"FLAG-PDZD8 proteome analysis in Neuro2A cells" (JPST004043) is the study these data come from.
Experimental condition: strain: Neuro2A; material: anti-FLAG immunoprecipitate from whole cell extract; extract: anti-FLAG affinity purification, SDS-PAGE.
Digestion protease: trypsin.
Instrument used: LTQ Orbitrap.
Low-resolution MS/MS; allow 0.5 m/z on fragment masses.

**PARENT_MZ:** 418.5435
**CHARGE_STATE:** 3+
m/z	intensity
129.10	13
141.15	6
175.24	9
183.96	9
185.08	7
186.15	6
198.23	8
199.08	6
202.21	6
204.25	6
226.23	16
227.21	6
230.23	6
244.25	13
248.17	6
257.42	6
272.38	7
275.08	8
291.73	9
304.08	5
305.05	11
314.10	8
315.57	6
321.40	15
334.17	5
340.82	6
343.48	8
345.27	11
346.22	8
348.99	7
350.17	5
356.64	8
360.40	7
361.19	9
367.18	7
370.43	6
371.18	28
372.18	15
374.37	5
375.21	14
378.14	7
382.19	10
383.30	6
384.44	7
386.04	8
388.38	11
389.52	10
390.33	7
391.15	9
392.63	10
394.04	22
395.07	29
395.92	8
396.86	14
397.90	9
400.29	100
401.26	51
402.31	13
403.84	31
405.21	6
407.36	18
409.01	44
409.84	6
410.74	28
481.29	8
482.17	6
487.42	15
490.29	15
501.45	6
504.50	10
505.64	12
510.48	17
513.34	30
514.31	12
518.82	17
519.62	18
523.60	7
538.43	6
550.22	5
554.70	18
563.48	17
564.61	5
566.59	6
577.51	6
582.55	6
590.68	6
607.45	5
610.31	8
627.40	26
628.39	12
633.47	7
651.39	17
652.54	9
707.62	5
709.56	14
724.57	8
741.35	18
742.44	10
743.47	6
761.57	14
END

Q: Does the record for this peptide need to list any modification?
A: Yes, carbamidomethylation on the N-terminus and carbamidomethylation on C1.

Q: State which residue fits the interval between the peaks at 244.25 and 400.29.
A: Spacing 156.04 -> arginine (R), residue mass 156.10.

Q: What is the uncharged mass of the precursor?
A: That works out to 1252.609 Da: (m/z − 1.00728) × 3.

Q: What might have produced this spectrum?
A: {"[Carbamidomethyl]-C[Carbamidomethyl]GHTNNLRPK": 0.90}

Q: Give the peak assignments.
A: y2 244.25, y3 400.29, y5 627.40, y8 2+ 490.29, y9 2+ 518.82, b2 275.08, y2-H2O 226.23, b6 2+ or y6 2+ 371.18, y4 or b4 513.34, b6 or y6 741.35, y5 13C 628.39

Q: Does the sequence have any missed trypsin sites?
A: No.

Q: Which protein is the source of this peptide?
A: Ubiquitin-ribosomal protein eL40 fusion protein (Uba52, P62984), residues 115 to 124; the same sequence is also encoded elsewhere (other genes: 1).

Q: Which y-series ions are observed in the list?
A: y2, y3, y5, y8 and y9.

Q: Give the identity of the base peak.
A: The ion observed at m/z 400.29 is y3. It represents the last 3 residues (RPK), charge 1+.